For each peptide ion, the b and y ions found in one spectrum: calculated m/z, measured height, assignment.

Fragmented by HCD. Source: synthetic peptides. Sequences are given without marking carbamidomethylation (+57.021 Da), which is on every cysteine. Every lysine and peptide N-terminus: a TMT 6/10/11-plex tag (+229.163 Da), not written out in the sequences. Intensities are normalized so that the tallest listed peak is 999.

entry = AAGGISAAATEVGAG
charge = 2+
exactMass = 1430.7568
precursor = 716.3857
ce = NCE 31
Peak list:
147.076|139 [y2]
204.098|111 [y3]
301.207|83 [b1]
303.166|277 [y4]
372.244|55 [b2]
486.287|83 [b4]
599.371|444 [b5]
686.403|416 [b6]
757.441|805 [b7]
828.478|999 [b8]
899.515|777 [b9]
1000.562|250 [b10]
1129.605|388 [b11]

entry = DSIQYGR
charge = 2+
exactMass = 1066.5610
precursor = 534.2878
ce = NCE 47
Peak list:
175.119|599 [y1]
232.140|110 [y2]
345.197|420 [b1]
395.204|140 [y3]
432.229|999 [b2]
523.262|60 [y4]
545.313|470 [b3]
673.372|220 [b4]
723.378|310 [y6]

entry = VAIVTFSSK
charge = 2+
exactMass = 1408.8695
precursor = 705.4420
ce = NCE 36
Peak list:
329.239|799 [b1]
376.276|250 [y1]
400.276|999 [b2]
463.308|260 [y2]
513.360|909 [b3]
550.340|400 [y3]
612.428|549 [b4]
697.408|380 [y4]
713.476|280 [b5]
798.456|709 [y5]
860.544|100 [b6]
897.524|609 [y6]
947.576|100 [b7]
1010.608|260 [y7]
1034.608|30 [b8]
1081.646|490 [y8]

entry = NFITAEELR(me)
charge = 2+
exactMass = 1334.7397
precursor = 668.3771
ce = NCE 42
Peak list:
189.135|999 [y1]
302.219|889 [y2]
344.213|749 [b1]
431.261|200 [y3]
491.282|639 [b2]
560.304|20 [y4]
604.366|390 [b3]
631.341|70 [y5]
705.413|310 [b4]
732.389|180 [y6]
776.450|250 [b5]
845.473|130 [y7]
905.493|340 [b6]
992.541|110 [y8]
1034.536|210 [b7]
1147.620|20 [b8]

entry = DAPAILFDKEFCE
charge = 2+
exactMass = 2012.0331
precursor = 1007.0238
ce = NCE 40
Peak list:
308.091|30 [y2]
345.197|999 [b1]
416.234|450 [b2]
513.287|130 [b3]
584.324|390 [b4]
697.408|230 [b5]
715.426|30 [b9++]
779.948|50 [b10++]
810.492|120 [b6]
941.460|160 [y5]
957.561|20 [b7]
1056.487|50 [y6]
1072.588|80 [b8]
1203.555|50 [y7]
1316.639|40 [y8]
1429.724|10 [y9]
1597.813|10 [y11]